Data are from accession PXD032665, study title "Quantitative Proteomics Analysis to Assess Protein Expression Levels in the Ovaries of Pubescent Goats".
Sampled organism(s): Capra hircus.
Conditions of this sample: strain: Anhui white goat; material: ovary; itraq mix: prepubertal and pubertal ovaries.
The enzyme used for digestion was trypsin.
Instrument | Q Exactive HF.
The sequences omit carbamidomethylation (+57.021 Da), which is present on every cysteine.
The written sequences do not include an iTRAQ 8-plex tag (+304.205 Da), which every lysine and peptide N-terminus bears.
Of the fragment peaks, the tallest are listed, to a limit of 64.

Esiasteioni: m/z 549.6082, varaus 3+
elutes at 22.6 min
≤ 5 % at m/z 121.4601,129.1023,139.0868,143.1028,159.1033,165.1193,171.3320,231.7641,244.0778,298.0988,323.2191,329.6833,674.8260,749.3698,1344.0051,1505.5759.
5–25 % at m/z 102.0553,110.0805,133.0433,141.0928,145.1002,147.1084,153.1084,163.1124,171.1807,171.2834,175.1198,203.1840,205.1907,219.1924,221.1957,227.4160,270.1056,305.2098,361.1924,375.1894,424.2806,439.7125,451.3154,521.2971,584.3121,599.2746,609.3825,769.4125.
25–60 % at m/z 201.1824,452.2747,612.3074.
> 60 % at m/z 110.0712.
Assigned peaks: imm E at 102.06; imm H at 110.07; imm C(cam) at 133.04; cleaved tag at 305.21; b3++ at 375.19; a1 at 424.28; b4++ at 439.71; y1 at 451.32; b1 at 452.27; a2 at 584.31; y3 at 609.38; b2 at 612.31; b3 at 749.37; y4 at 769.41
Candidate peptides:
1. FCHECGTK	0.98
Modified residues: only the fixed ones
Calculated mass: 1645.8166 Da
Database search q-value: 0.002
Neutral mass: 1645.803 Da